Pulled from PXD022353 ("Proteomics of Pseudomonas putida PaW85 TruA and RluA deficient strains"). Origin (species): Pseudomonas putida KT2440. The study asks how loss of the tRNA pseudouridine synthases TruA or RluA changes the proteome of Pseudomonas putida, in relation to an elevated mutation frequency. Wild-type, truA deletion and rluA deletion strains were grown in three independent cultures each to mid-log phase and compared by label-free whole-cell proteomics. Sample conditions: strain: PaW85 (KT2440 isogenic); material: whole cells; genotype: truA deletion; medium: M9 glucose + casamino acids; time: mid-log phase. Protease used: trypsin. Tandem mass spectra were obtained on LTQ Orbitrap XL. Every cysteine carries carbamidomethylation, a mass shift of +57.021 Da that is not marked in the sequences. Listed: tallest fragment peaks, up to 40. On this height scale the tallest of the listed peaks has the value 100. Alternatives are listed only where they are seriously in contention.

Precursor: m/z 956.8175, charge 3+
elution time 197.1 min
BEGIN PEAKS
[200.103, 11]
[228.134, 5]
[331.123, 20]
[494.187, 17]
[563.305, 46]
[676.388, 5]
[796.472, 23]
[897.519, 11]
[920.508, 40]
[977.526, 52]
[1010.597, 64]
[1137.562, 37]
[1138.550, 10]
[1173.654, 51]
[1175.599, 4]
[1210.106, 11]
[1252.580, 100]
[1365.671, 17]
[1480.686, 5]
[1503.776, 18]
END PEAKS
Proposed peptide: AQVVRIETLYTNDIDCGPFISDTLK (0.50); AQVVRLETLYTNDIDCGPFISDTLK (0.50)
I/L variants: identical fragment masses.
Measured neutral mass: 2867.431 Da
Matched peaks, assuming the first: 200.103 (b2), 228.134 (QV internal), 331.123 (TND internal), 494.187 (YTND internal), 563.305 (y5), 676.388 (y6), 796.472 (b7), 897.519 (b8), 920.508 (y8), 977.526 (y9), 1010.597 (b9), 1137.562 (y10), 1173.654 (b10), 1252.580 (y11), 1365.671 (y12), 1480.686 (y13), 1503.776 (b13)